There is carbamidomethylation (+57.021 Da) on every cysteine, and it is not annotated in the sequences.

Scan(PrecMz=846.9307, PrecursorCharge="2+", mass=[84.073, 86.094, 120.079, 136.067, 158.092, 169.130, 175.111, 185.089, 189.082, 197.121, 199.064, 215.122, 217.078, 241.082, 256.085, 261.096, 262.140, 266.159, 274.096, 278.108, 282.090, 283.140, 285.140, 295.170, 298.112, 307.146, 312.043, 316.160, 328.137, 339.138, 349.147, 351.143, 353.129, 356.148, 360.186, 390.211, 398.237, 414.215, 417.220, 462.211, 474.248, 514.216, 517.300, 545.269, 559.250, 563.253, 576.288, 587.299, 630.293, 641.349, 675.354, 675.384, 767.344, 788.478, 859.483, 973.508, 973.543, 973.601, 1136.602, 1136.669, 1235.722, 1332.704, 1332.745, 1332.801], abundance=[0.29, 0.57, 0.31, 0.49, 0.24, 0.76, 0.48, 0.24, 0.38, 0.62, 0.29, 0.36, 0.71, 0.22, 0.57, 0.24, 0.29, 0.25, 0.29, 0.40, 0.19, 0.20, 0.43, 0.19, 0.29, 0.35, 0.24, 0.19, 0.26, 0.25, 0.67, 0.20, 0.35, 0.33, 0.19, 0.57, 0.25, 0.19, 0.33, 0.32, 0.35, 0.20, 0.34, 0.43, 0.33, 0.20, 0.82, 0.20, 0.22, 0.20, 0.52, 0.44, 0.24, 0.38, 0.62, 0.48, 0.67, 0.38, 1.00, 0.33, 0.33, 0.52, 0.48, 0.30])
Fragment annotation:
ion	m/z
y(3)	390.211
y(4)	576.288
y(5)	675.354
y(7)	859.483
y(8)	973.508
y(9)	1136.602
y(11)	1332.704
b(2)	217.078
y(1)-17	158.092
internal NAIV	398.237
internal VWQ	414.215
internal PVYNA	545.269
immonium L/I	86.094
Sequences that fit: {"DTGSPVYNAIVWQSR": 0.99}
Formula: C75H113N21O24
Calculated monoisotopic mass: 1691.8267 Da
Precursor mass error: +11.9 ppm
Intensity explained: 29%
Cleavages seen: 8 of 14
Source protein: Glycerol kinase (glpK, P18157)
Protein positions: 91-105

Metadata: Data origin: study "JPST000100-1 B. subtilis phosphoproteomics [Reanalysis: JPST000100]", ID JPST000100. The sample under study is from Bacillus subtilis. The sample: extract: phosphopeptide enrichment. The proteins underwent trypsin digestion. The mass spectrometer used for acquisition was TripleTOF 5600.